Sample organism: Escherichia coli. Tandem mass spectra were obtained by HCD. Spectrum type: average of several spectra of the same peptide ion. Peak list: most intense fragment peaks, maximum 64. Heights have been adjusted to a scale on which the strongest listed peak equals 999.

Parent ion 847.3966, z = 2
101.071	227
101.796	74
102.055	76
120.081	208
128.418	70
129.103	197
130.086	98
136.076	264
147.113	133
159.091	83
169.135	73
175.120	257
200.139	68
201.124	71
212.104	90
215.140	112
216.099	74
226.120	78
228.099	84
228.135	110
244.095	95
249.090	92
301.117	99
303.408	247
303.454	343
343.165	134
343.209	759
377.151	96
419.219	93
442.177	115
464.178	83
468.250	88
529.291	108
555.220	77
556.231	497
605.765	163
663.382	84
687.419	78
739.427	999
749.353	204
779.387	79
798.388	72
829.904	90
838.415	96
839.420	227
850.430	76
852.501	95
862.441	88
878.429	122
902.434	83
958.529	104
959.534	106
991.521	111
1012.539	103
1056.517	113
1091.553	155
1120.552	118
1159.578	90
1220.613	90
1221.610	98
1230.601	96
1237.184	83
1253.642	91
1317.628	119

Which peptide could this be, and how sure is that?
M(ox)TQSAM(ox)C(cam)IPLWPAR
Reliability: secure

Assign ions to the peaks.
ion	m/z
Imm-Q	101.071
Imm-W	159.091
y1	175.120
b2	249.090
y3	343.209
b3	377.151
b4	464.178
y4	529.291
y6	739.427
y7	852.501
y8	1012.539
y9	1159.578
y10	1230.601
y11-CH4SO	1253.642
y11	1317.628

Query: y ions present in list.
y1, y3, y4, y6, y7, y8, y9, y10 and y11.

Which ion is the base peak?
The ion observed at m/z 739.427 is y6. It represents the last 6 residues (PLWPAR), charge 1+.

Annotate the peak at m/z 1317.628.
The identity of the m/z 1317.628 peak is y11: the last 11 residues (SAMCIPLWPAR), charge 1+.